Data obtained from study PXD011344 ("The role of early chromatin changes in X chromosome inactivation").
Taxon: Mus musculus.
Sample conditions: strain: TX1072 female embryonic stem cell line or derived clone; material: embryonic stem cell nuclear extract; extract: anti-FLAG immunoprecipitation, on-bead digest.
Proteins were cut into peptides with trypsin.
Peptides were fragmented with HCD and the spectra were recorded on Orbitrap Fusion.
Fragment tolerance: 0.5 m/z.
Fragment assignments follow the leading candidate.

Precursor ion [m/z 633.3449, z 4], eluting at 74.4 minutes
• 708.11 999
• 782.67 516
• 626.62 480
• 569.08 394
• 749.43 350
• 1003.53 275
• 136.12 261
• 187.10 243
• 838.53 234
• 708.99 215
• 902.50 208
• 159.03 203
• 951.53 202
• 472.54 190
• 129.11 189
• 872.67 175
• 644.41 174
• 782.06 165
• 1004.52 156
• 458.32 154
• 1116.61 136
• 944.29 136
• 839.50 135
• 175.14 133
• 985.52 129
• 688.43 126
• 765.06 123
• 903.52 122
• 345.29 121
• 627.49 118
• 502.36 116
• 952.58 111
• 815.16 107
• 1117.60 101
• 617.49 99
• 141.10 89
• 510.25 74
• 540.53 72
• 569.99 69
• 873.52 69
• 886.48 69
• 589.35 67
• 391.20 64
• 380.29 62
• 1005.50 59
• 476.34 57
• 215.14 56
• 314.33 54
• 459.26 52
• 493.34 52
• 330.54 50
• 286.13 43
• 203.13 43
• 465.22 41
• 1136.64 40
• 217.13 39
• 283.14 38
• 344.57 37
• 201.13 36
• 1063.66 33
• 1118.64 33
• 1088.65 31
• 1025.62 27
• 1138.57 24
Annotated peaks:
ion	m/z
y1	175.14
y3	345.29
y4	458.32
y5	644.41
y6++	391.20
y7	838.53
y8	951.53
y8++	476.34
y9++	540.53
y10	1136.64
y10++	569.08
y11++	626.62
y12++	708.11
y12+++	472.54
y14++	815.16
y15++	872.67
y19+++	749.43
b2	187.10
b3	286.13
b5	589.35
b6	688.43
b8	902.50
b9	1003.53
b9++	502.36
b10	1116.61
b17++	944.29
y11-H2O++	617.49
b9-H2O	985.52
a10	1088.65
imm(Y)	136.12
imm(W)	159.03
y4 isotope	459.26
y7 isotope	839.50
b8 isotope	903.52
y8 isotope	952.58
b9 isotope	1004.52
b10 isotope	1117.60
Proposed peptide: GEVFRVVDTLYDGKLGHWLAVR [99%]
Calculated mass: 2529.3492 Da | Precursor mass error: +0.5 ppm | Bond coverage: 18 of 21 | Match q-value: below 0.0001 | Taxon: Mus musculus | Residues the ladder does not order: G1-E2, F4-R5, A20-V21